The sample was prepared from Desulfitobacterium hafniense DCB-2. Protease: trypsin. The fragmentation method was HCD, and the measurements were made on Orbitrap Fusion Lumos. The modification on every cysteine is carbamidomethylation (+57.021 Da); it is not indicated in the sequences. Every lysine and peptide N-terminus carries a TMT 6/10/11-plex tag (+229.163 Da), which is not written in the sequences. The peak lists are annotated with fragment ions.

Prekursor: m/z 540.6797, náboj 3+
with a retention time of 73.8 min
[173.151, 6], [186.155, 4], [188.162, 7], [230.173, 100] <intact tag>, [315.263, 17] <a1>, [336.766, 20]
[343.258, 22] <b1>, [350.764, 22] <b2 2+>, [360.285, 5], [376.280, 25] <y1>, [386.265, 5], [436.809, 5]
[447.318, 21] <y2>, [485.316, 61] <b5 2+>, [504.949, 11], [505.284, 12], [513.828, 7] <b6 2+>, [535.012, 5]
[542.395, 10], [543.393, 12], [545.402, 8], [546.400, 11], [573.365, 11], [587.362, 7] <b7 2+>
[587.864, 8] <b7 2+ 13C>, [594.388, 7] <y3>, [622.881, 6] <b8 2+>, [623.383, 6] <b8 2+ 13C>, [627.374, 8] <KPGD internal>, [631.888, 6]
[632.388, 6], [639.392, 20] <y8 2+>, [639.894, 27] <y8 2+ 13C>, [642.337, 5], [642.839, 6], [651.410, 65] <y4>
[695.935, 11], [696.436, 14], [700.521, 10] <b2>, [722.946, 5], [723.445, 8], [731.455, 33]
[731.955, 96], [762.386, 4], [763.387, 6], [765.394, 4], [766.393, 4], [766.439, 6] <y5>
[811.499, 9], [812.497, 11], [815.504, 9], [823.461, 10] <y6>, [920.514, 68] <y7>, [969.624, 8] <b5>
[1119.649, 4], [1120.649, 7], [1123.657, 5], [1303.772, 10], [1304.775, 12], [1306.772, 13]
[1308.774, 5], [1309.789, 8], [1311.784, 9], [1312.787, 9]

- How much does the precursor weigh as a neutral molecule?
  With 1.00728 as the proton mass, (m/z − 1.00728) × 3 = 1619.017 Da.

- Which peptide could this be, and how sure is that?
  IKPGDGFAK
Confidence: high
Alternatives: none

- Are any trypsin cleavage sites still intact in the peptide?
  Zero missed sites.